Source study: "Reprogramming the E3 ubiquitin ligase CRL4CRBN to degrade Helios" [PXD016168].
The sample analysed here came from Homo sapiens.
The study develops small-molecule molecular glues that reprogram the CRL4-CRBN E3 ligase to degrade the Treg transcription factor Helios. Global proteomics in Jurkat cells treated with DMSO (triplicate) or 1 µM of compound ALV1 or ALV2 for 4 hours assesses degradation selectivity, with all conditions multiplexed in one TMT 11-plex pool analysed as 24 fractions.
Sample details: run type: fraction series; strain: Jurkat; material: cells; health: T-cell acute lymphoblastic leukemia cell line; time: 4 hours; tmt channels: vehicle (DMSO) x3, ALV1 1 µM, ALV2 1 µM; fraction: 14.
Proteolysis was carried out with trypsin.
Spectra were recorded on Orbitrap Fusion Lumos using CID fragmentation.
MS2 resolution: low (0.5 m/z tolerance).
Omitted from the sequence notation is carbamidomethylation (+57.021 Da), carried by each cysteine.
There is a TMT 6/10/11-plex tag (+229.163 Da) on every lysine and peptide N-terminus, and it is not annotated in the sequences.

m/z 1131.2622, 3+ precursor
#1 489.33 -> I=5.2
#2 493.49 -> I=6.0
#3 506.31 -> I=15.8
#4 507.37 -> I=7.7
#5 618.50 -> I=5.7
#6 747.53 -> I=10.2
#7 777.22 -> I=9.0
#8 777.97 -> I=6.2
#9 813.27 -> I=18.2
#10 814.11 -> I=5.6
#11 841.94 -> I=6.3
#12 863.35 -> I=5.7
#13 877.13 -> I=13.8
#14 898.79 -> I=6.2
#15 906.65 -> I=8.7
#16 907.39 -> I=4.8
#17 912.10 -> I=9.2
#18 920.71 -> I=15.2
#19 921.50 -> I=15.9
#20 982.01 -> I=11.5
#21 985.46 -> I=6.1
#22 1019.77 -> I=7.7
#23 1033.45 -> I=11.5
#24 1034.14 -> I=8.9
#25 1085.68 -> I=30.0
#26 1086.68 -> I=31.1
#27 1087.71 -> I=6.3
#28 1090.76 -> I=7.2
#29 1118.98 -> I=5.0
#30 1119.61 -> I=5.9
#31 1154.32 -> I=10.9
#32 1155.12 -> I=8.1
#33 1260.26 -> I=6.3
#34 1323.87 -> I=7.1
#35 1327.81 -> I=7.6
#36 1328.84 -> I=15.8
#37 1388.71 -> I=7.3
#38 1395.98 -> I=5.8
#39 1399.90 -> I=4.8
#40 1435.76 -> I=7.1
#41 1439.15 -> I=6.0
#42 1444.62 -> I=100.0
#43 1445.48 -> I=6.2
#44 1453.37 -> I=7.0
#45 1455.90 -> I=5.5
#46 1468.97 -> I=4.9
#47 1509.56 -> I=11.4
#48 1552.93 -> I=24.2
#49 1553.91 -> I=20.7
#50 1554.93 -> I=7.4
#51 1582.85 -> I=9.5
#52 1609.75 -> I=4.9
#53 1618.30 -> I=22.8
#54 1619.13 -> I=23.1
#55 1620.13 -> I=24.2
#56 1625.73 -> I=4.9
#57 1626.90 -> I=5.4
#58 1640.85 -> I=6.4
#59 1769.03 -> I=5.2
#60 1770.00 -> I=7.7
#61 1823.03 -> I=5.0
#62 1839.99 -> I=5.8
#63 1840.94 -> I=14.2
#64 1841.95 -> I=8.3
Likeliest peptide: FEPPREPGWLGEGASPGAGGGAPLQEELK, probability 99%
Molecular formula: C147[13C]8H237N37[15N]2O46 | Calculated mass: 3390.7614 Da | Error: +1.0 ppm | Share of listed intensity explained: 32% | Bond coverage: 12 of 28 | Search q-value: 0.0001 | Protein: Microtubule cross-linking factor 1 (MTCL1, Q9Y4B5) | Residues: 671-699 | Observed mass: 3390.765 Da | Residues the ladder does not order: F1-E2, P3-E6, P7-W9, L10-E12, G13-A14, G17-A18, G19-A22, P23-Q25, L28-K29
Identified fragments: 1085.68 (y7) | 1552.93 (y14) | 1553.91 (y14 13C) | 813.27 (b12^2) | 506.31 (b2) | 920.71 (b15^2) | 877.13 (b14^2) | 1033.45 (b18^2) | 1154.32 (b22^2) | 747.53 (y4) | 777.22 (y14^2) | 1034.14 (y20^2) | 1327.81 (y11) | 985.46 (b6) | 493.49 (b6^2) | 1839.99 (b15) | 618.50 (y3) | 1455.90 (y13) | 489.33 (y2) | 1823.03 (b15-NH3)